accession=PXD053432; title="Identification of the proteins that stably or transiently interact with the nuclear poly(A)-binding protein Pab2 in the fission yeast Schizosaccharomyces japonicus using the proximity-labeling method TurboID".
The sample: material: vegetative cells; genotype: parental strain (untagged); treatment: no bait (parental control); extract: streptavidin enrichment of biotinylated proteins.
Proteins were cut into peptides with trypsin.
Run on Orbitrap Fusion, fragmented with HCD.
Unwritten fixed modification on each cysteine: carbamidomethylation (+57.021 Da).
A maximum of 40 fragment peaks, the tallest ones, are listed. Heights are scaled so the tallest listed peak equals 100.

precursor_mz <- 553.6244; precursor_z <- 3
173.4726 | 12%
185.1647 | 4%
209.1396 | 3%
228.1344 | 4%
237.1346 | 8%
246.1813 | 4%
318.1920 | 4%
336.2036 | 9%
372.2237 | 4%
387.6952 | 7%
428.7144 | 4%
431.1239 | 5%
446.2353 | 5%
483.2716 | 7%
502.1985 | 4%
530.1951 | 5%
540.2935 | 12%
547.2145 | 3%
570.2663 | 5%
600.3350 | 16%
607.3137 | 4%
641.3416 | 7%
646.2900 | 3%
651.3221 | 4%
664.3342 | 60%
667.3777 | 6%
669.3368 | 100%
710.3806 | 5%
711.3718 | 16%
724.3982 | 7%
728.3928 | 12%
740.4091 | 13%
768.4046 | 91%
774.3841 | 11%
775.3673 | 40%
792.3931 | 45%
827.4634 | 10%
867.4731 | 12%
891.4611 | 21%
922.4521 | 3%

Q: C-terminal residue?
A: Lysine, symbol K.

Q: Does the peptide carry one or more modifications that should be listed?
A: Yes, it has oxidation on M11.

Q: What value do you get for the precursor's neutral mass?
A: The m/z less the proton mass (1.00728), all multiplied by 3, is 1657.851 Da.

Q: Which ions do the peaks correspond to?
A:
246.18  y2+
607.31  y5+
664.33  y6+
792.39  y7+
891.46  y8+
446.24  y8++
237.13  b2+
336.20  b3+
483.27  b4+
540.29  b5+
669.34  b6+
768.40  b7+
867.47  b8+
600.34  y6-CH4SO+
728.39  y7-CH4SO+
774.38  y7-H2O+
775.37  y7-NH3+
387.70  y7-H2O++
827.46  y8-CH4SO+
318.19  b3-H2O+
651.32  b6-H2O+
209.14  a2+
641.34  a6+
740.41  a7+
228.13  VQ internal

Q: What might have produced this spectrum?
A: HVVFGEVVQGM(+15.99)DVVK
Confidence: very high, 99%

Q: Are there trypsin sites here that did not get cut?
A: Count: 0.